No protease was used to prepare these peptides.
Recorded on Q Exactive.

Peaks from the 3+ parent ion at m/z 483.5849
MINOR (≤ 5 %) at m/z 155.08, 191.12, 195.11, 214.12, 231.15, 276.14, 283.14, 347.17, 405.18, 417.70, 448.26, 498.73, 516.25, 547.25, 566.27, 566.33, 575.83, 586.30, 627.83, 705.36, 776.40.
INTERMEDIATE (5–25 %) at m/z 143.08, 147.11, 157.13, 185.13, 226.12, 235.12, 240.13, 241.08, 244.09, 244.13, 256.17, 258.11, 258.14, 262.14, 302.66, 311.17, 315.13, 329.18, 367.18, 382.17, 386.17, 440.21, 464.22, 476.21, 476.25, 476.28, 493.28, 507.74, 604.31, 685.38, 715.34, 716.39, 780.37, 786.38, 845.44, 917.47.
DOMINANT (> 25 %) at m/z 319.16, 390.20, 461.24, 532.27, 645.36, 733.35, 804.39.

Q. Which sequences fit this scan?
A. KEAFQEALAAAGDK
Conf.: confident
Other candidates: none found

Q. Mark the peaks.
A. 532.27 -> y6, 461.24 -> y5, 390.20 -> y4, 645.36 -> y7, 733.35 -> b6, 319.16 -> y3, 804.39 -> b7, 604.31 -> b5, 476.25 -> b4, 716.39 -> y8, 262.14 -> y2, 147.11 -> y1, 329.18 -> b3, 157.13 -> AL-CO internal, 315.13 -> AAGD internal, 185.13 -> AL internal, 302.66 -> b5++, 143.08 -> AA internal, 256.17 -> ALA internal, 240.13 -> b2-H2O, 258.14 -> b2, 917.47 -> b8, 845.44 -> y9, 476.21 -> EAFQ internal, 367.18 -> b6++, 715.34 -> b6-H2O, 244.09 -> AGD internal, 786.38 -> b7-H2O, 244.13 -> y2-H2O, 311.17 -> b3-H2O, 258.11 -> QE internal, 448.26 -> a4, 276.14 -> FQ internal, 776.40 -> a7, 586.30 -> b5-H2O, 214.12 -> AAA internal, 405.18 -> FQE internal, 705.36 -> a6, 347.17 -> AFQ internal

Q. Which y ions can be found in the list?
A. y1, y2, y3, y4, y5, y6, y7, y8 and y9.

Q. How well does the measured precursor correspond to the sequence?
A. The m/z should be 483.5842 in theory, so the error is +1.5 ppm.